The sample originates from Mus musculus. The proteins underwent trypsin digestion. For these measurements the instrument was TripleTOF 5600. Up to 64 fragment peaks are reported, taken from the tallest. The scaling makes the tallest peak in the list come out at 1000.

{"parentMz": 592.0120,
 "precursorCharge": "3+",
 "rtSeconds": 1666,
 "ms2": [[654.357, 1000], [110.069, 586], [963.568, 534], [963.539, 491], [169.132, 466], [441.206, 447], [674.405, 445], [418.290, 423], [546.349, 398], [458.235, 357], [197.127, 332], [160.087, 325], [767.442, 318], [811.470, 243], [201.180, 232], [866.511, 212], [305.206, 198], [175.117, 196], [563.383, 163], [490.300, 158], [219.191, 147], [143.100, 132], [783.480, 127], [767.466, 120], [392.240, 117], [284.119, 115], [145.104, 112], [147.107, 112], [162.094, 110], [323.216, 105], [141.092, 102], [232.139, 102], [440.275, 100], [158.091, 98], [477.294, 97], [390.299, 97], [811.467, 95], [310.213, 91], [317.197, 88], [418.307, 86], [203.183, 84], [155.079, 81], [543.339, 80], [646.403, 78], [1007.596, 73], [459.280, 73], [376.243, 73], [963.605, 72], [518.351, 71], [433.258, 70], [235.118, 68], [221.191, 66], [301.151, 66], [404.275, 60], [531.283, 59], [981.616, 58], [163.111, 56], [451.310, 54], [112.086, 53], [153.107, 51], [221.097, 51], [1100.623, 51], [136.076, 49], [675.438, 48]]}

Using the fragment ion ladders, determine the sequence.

Precursor: m/z 592.0120; charge: 3+; neutral mass: 1773.014 Da.

We read the y series from the C-terminus, starting from water plus a proton (19.018):
y1 175.117: +156.099 = R
y(n) 458.235: +283.118 = a mass that would fit P + W
y(n) 654.357: +196.122 = a mass that would fit P + V
y(n) 767.442: +113.085 = L/I
y(n) 866.511: +99.069 = V
y(n) 963.568: +97.057 = P
y(n) 1100.623: +137.055 = H
Gap from the last y ion to MH+: 673.40 = a gap (residues unknown)

b-ion series, N-terminus onward, starting at 1.007 (a proton):
b1 418.290: +417.283 = L/I with the terminal +304.21
b2 546.349: +128.059 = Q
b3 674.405: +128.056 = Q
b4 811.470: +137.065 = H
b6 1007.596: +196.126 = a mass that would fit P + V

Combined: (itraq8)-LQQHPVL<196.122><283.118>R. These steps give only the mass of each gap. Each L may be isoleucine.

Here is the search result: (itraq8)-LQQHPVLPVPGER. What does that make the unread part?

The gap of 196.122 is PV, calculated 196.121.
The gap of 283.118 is PGE, calculated 283.117.
The peptide's calculated mass is 1773.020 Da.

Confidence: 99%
Peak annotations: y1 at 175.117, y4 at 458.235, y6 at 654.357, y7 at 767.442, y8 at 866.511, y9 at 963.568, y10 at 1100.623, b1 at 418.290, b2 at 546.349, b3 at 674.405, b4 at 811.470, b6 at 1007.596, y1-NH3 at 158.091, y4-NH3 at 441.206, a1 at 390.299, a2 at 518.351, a4 at 783.480, internal PG at 155.079, internal PV-CO at 169.132, internal PV at 197.127, internal HP at 235.118, internal PVL at 310.213, H immonium at 110.069, R-NH3 immonium at 112.086